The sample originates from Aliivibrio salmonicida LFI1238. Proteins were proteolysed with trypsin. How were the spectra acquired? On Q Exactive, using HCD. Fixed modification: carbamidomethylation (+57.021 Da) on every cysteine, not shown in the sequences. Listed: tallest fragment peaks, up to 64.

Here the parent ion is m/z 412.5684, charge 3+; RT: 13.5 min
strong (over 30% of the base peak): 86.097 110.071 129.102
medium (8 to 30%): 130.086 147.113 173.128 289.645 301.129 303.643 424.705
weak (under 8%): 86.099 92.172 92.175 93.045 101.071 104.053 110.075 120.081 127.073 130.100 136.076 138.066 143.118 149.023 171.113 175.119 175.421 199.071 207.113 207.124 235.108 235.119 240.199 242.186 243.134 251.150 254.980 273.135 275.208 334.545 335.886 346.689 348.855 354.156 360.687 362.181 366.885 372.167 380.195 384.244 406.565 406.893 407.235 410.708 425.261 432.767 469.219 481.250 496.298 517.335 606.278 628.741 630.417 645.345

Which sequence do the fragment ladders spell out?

The precursor has m/z 412.5684 and charge 3+, which gives a neutral mass of 1234.683 Da.

y series read C-terminus first; origin at water plus a proton (19.018):
y1 147.113: +128.095 = K
y2 275.208: +128.095 = K
y4 517.335: +242.127 = a gap (could be E + L/I, or K + N, in either order)
y5 630.417: +113.082 = L/I
Gap from the last y ion to MH+: 605.27 = an unassigned stretch

b series (read from the N-terminus; start 1.007, a proton):
b2 301.129: +300.122 = a gap (could be H + Y, or N + W, in either order)
b3 372.167: +71.038 = A
b4 469.219: +97.052 = P
b5 606.278: +137.059 = H

From these steps alone: [300.122]APHL[242.127]KK. Leu and Ile weigh the same, so both are written L.

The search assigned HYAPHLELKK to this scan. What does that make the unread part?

- HY: calculated 300.122, observed 300.122
- EL: calculated 242.127, observed 242.127
Peptide mass: 1234.682 Da (calculated).

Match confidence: 99%
Fragment ions: {"Imm-H": 110.07, "y1-H2O+": 129.10, "Imm-L/I": 86.10, "y1-NH3+": 130.09, "b5++": 303.64, "y1+": 147.11, "b7++": 424.71, "b2+": 301.13, "int LK": 242.19, "int LE": 243.13, "b3+": 372.17, "Imm-Y": 136.08, "y5+": 630.42, "int PH": 235.12, "a2+": 273.14, "prec-H2O+++": 406.57, "b3-H2O+": 354.16, "y6++": 384.24, "b5+": 606.28, "y2+": 275.21, "y7++": 432.77, "b4+": 469.22, "int YA-CO": 207.11, "y4+": 517.34, "y9+++": 366.89, "int HLE-H2O": 362.18, "prec-NH3+++": 406.89, "b8++": 481.25, "int HLE": 380.20, "int YA": 235.11, "int PH-CO": 207.12, "int HL": 251.15}